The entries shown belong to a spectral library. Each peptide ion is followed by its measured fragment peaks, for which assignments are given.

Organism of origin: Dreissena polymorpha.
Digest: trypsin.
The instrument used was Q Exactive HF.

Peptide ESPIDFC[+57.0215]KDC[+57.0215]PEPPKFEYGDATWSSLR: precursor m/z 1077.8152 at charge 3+
226.15 15 internal PK
227.10 11 internal PE
286.14 14 a3
296.12 18 b3-H2O
314.14 7 b3
323.21 33 internal PPK
326.17 52 internal PID
387.13 9 internal C[+57.0215]PE
465.21 11
524.24 11 b5-H2O
578.30 7
599.32 7 internal PPKFE
630.26 6
741.36 8
749.39 10 y6
762.37 8
790.28 9
820.43 42 y7
828.91 7 y14²⁺
829.41 9 y14²⁺ iso1
835.35 7
853.40 8
877.43 100 y15²⁺
934.43 7
935.44 15 y8
937.37 8
954.46 7
982.44 7
992.48 29 y9
1005.79 8
1006.12 21
1035.13 7
1052.37 14
1061.49 7 y18-H2O²⁺
1069.50 19
1072.48 11
1074.47 8 b9-H2O
1111.48 7 b18-H2O²⁺
1112.49 9
1128.01 7 y19²⁺
1155.54 35 y10
1182.56 19
1183.55 16 y20-NH3²⁺
1192.56 8
1252.50 7 b10
1253.63 13
1262.52 20
1272.07 8 y21²⁺
1272.59 14
1273.06 10
1284.58 30 y11
1314.57 8
1345.59 11 y22²⁺
1403.12 11 y23²⁺
1431.65 45 y12
1443.60 8
1460.61 13
1478.59 12 b12
1559.74 10 y13
1656.81 18 y14
1668.71 10
1669.70 41
1753.87 31 y15
1756.75 12
Confidence: 99%

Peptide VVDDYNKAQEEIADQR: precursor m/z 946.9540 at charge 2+
136.08 11 imm(Y)
138.05 5
171.15 16 a2
175.12 10 y1
199.14 12 b2
204.09 4
213.46 1
213.49 5
226.12 8
231.06 2 internal DD
243.14 6 internal NK
251.10 4
278.11 4 internal YN
285.17 4 y2-H2O
286.15 6 y2-NH3
303.18 100 y2
314.17 5 b3
330.13 6 internal VDD
389.18 2
394.12 6 internal DDY
418.20 6 y3
429.20 12 b4
465.20 1
489.24 12 y4
493.19 6 internal VDDY
508.17 4 internal DDYN
546.25 1
564.27 6 a5
592.26 6 b5
594.30 6 y10²⁺
602.32 13 y5
607.24 2
617.30 1
689.28 2 b6-NH3
706.31 2 b6
707.30 2
731.37 13 y6
732.86 5 y12²⁺
733.36 5 y12²⁺ iso1
790.37 5 y13²⁺
817.38 2 b7-NH3
834.40 1 b7
847.88 5 y14²⁺
860.41 16 y7
887.43 5 b8-H2O
888.42 5 b8-NH3
897.92 2
905.44 8 b8
938.44 5 prec-NH3²⁺
970.46 6 y8-H2O
971.45 8 y8-NH3
988.47 25 y8
1033.48 2 b9
1059.51 56 y9
1061.53 6
1162.54 3 b10
1187.60 18 y10
1284.61 3 y11-NH3
1291.59 2 b11
1301.64 17 y11
1464.71 5 y12
1579.73 2 y13
1590.73 6 b14
1694.75 5 y14
Confidence: 99%

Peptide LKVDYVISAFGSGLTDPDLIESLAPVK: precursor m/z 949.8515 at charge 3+
197.13 14 internal PV
199.14 5
199.18 4
201.12 5 internal IS
204.09 6
204.13 15
213.09 28 internal DP
229.12 4 internal DL
242.19 11 b2
254.15 6 internal ISA-H2O
256.17 11
272.16 5 internal ISA
279.10 5 internal DY
304.93 5
312.16 10 internal LTD-H2O
314.17 11
315.17 5 internal GSGL
326.17 33 internal PDL
328.11 10 internal DPD
330.17 4 internal LTD
341.26 6 b3
343.19 4
343.23 70 y3
378.17 22 internal VDY
390.20 12
399.22 4
414.27 29 y4
439.26 12 b4-NH3
441.20 9 internal DPDL
456.28 5 b4
462.24 4
477.24 11 internal VDYV
527.36 4 y5
568.30 12 internal PDLIE
591.34 15 y11²⁺
614.39 23 y6
619.34 11 b5
631.38 6
655.33 12 internal PDLIES
683.32 6
718.41 20 b6
726.37 4
743.43 41 y7
750.40 5
821.45 6
831.50 17 b7
839.44 11
856.51 32 y8
954.47 4
969.61 23 y9
989.56 15 b9
1084.62 14 y10
1136.63 4 b10
1137.62 5
1181.68 100 y11
1270.64 4
1296.71 28 y12
1319.72 4 b13-H2O
1323.63 5
1337.69 11 b13
1338.70 11 b13 iso1
1387.64 4
1397.76 33 y13
1667.88 5
Confidence: 99%

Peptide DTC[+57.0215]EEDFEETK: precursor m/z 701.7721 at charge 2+
101.07 6
102.06 9 imm(E)
110.07 82
116.02 8
119.08 7
120.08 33 imm(F)
126.05 19
129.07 24
129.10 60 y1-H2O
130.09 15 y1-NH3
133.04 100 imm(C(cam))
136.08 18
138.05 8
144.07 68
147.11 36 y1
153.07 6
171.08 16
175.12 20
181.06 9
189.09 72 a2
199.05 7
199.07 45 b2-H2O
200.10 21
216.10 25
217.08 33 b2
226.12 6
235.11 6 internal DF-CO
248.16 73 y2
262.09 38 internal TC[+57.0215]
263.10 7 internal DF
268.09 18
272.07 9 internal C[+57.0215]E-H2O
277.12 7 internal FE
283.14 7
283.17 6
290.08 31 internal C[+57.0215]E
359.10 29 b3-H2O
359.19 40 y3-H2O
377.20 18 y3
419.12 8 internal C[+57.0215]EE
459.27 8
488.23 16 y4-H2O
503.18 6
506.24 35 y4
521.19 17 internal EEDF
534.15 6 internal C[+57.0215]EED
590.32 6
650.23 7
653.31 34 y5
654.33 15
764.35 7
768.34 42 y6
802.42 7
879.38 18 y7-H2O
897.38 49 y7
913.47 7
914.45 6
930.48 17
931.48 19
1008.41 19 y8-H2O
1026.43 43 y8
1030.54 18
1131.59 17
1186.45 19 y9
Confidence: 99%

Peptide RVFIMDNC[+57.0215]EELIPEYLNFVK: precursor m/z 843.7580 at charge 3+
175.12 6
187.14 8
199.07 3
199.11 11 internal PE-CO
199.18 3
201.12 3
214.12 3
215.14 15 internal EL-CO
227.10 19 internal PE
241.08 3 internal EE-H2O
243.13 6 internal EL
259.09 6 internal EE
262.12 3 internal NF
290.08 3 internal C[+57.0215]E
314.17 7
361.19 2 internal NFV
367.20 9
385.21 12
390.11 3 internal DNC[+57.0215]
390.17 20 internal PEY
393.25 7 y3
403.25 9 b3
419.12 6 internal C[+57.0215]EE
473.24 10
476.27 4
503.25 9 internal IPEY
505.27 14 y8²⁺
507.29 7 y4
516.33 23 b4
518.74 7 b8²⁺
600.27 9
617.30 7 internal PEYLN
620.38 8 y5
647.37 22 b5
678.33 3
736.37 4
747.34 6
762.40 25 b6
764.36 14 internal PEYLNF
777.41 4
783.45 16 y6
846.41 3
863.44 11
876.44 14 b7
878.44 3
912.48 8 y7
945.47 9
992.49 4
993.51 3
1009.54 100 y8
1036.49 11
1122.63 7 y9
1131.66 7
1165.52 14 b9
1173.62 60
1242.68 3
1266.57 13 a10
1277.55 5
1294.56 61 b10
1355.76 3
1379.65 14 a11
1407.65 33 b11
1492.74 11 a12
1520.73 7 b12
Confidence: 99%

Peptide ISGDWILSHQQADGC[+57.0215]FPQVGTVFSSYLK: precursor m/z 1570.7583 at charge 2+
226.12 12 internal PQ
260.20 10 y2
325.19 7 internal PQV
338.18 8 internal LSH
366.14 9
380.15 23
423.26 16 y3
446.17 13 internal SGDW
510.29 24 y4
531.26 12 a5
541.24 9 b5-H2O
559.25 26 b5
597.33 33 y5
644.34 9 a6
667.28 8
672.34 25 b6
744.39 58 y6
843.46 17 y7
944.55 8
981.52 10 a9
991.50 17 b9-H2O
1001.53 77 y9
1009.51 22 b9
1026.56 18
1031.40 8
1100.60 24 y10
1135.05 8 y20²⁺
1137.57 34 b10
1144.48 8
1178.56 9 y21²⁺
1265.63 26 b11
1307.70 10 y12-H2O
1325.71 100 y12
1336.66 21 b12
1384.68 9 y24²⁺
1385.23 8
1451.69 52 b13
1472.78 23 y13
1486.77 7
1508.72 9 b14
1561.76 10 prec-H2O²⁺
1577.73 7
1668.75 25 b15
1689.83 59 y15
1724.83 8
1787.83 18 y16-NH3
1788.80 8
1798.80 7 b16-NH3
1804.87 18 y16
1805.83 8
1815.83 49 b16
1816.80 26
1875.90 18 y17
1986.95 9 y18-NH3
2003.96 13 y18
2040.93 15 b18
2115.00 14 y19-NH3
2132.01 9 y19
2140.01 19 b19
2140.97 13
2269.13 13
2270.01 11
2356.11 18 y21
2469.20 7 y22
Confidence: 99%